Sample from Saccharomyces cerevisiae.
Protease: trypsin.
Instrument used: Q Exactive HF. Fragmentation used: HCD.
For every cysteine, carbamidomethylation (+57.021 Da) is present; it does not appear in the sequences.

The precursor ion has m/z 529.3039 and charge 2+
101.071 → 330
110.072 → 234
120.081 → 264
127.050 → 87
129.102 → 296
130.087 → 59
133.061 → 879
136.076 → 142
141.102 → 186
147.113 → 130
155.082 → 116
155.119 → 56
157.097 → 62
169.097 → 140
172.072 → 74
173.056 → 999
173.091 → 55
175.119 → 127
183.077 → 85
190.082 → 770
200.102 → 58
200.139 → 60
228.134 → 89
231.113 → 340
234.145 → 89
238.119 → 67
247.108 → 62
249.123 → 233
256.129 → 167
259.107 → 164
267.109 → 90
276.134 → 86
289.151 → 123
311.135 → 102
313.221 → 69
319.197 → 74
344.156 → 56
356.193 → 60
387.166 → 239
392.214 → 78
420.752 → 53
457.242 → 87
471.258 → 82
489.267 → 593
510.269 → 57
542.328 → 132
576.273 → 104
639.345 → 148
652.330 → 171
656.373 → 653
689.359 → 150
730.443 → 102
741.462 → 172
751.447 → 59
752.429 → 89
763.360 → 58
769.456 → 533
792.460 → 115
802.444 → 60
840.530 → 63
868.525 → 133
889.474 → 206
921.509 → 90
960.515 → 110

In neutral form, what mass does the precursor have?
Result 1056.593 Da; calc: (m/z − 1.00728) × 2.

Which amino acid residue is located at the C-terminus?
Asparagine (N)

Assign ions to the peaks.
int. VG-CO 129.102; y1 133.061; int. AT-H2O 155.082; int. VG 157.097; y2-H2O 172.072; y2-NH3 173.056; int. AT 173.091; y2 190.082; int. NI-CO 200.139; int. NI 228.134; y3 289.151; b3 313.221; int. TGAN 344.156; int. GANI 356.193; b6 542.328; b7-NH3 639.345; b7 656.373; a8 741.462; b8-H2O 751.447; b8-NH3 752.429; b8 769.456; a9 840.530; b9 868.525

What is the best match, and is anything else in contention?
KLATGANIVGN (prob. 99%)

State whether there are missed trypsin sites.
No cut occurred after K1, so the count is 1.